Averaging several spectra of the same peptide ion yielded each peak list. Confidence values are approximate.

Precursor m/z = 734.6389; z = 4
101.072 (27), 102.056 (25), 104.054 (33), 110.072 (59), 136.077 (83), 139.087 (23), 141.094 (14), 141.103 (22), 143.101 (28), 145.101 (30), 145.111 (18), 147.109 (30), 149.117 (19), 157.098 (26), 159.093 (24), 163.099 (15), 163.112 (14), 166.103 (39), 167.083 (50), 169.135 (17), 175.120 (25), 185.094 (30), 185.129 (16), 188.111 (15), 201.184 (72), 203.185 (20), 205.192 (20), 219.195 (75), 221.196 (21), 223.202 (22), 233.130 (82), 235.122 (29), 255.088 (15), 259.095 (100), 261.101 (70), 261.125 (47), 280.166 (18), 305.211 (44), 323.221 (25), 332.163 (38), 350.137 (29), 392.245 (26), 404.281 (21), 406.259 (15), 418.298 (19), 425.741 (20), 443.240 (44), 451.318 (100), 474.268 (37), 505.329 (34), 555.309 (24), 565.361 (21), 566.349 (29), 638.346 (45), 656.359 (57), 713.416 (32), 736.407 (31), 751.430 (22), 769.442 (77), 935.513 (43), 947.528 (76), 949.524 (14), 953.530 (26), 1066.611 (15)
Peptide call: [iTRAQ8plex]-SYTLPSLPYAYDALEPHFDK[iTRAQ8plex]
ID confidence: secure
Next best: none
Mods: an iTRAQ 8-plex tag on the N-terminus and an iTRAQ 8-plex tag on K20; Explained intensity: 41%; Backbone bonds with an ion: 11 of 19; Source protein: Superoxide dismutase [Mn] (sodA, P00448); Residues: 2-21; Protein's organism: Escherichia coli; Residues the ladder does not order: P5-S6, P8-E15
Assignments: 102.056 -> Imm-E; 110.072 -> Imm-H; 136.077 -> Imm-Y; 305.211 -> tag ion; 332.163 -> internal-PYA; 350.137 -> internal-AYD; 392.245 -> b1+; 425.741 -> y4++; 451.318 -> y1+; 474.268 -> y5++; 555.309 -> b2+; 566.349 -> y2+; 638.346 -> b3-H2O+; 656.359 -> b3+; 713.416 -> y3+; 751.430 -> b4-H2O+; 769.442 -> b4+; 935.513 -> b6-H2O+; 947.528 -> y5+; 953.530 -> b6+; 1066.611 -> b7+

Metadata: The sample was taken from Escherichia coli. The technique used to fragment the peptides was HCD.